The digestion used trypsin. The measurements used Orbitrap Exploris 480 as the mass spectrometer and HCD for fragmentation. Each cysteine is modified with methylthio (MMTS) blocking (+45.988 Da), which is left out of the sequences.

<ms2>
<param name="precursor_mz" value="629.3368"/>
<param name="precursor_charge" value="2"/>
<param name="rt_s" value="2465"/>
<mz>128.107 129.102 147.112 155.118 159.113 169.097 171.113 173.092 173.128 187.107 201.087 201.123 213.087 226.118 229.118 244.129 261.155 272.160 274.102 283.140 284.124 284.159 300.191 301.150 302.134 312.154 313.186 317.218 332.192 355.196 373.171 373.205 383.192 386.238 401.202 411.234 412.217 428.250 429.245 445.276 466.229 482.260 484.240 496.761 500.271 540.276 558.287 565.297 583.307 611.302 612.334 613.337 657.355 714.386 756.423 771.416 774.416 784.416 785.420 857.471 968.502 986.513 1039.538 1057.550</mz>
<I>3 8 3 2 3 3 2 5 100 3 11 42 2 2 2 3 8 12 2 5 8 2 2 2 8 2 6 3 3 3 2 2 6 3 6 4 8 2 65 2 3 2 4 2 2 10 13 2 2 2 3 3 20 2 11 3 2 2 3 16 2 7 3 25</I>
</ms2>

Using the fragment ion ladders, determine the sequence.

The uncharged mass of the precursor at m/z 629.3368 (2+) is 1256.659 Da.

Start at 19.018 (water plus a proton) and follow the y series from the C-terminus:
y1 147.112: +128.094 = K
y2 261.155: +114.043 = N
y3 332.192: +71.037 = A
y4 429.245: +97.053 = P
y5 558.287: +129.042 = E
y6 657.355: +99.068 = V
y7 756.423: +99.068 = V
y8 857.471: +101.048 = T
y9 986.513: +129.042 = E
y10 1057.550: +71.037 = A
Between the last y ion and the whole peptide (MH+): 200.12 = tentatively L/I + S, or T + V, order unknown

b-ion ladder, read starting at the N-terminus, from a single proton (1.007):
b2 201.123: +200.116 = tentatively L/I + S, or T + V, order unknown
b3 272.160: +71.037 = A
b4 401.202: +129.042 = E

So far the sequence reads [gap 200.116]AETVVEPANK, with masses in place of the unread parts.

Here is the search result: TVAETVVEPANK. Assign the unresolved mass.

TV weighs 200.116, for the gap of 200.116.
Total: 1256.661 Da calculated, 1256.659 Da from the precursor.

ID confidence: almost certain, 99%
Annotated peaks: y1-H2O 129.102 | y1 147.112 | internal-PA 169.097 | internal-VA 171.113 | internal-AE-CO 173.092 | a2 173.128 | internal-AE 201.087 | b2 201.123 | internal-VE 229.118 | y2-NH3 244.129 | y2 261.155 | b3 272.160 | internal-PAN 283.140 | internal-AET-H2O 284.124 | internal-TVV 300.191 | internal-AET 302.134 | y3 332.192 | a4 373.205 | b4-H2O 383.192 | b4 401.202 | y4-H2O 411.234 | y4-NH3 412.217 | y4 429.245 | b5-H2O 484.240 | y5-H2O 540.276 | y5 558.287 | b6-H2O 583.307 | y6 657.355 | y7 756.423 | y8 857.471 | y9-H2O 968.502 | y9 986.513 | y10-H2O 1039.538 | y10 1057.550
Further peaks fit a co-eluting peptide: VSADVATPEPAAK, 2+, precursor 628.33. Ions: b2 187.107 | b4 373.171 | y4 386.238 | y6 612.334 | y8 784.416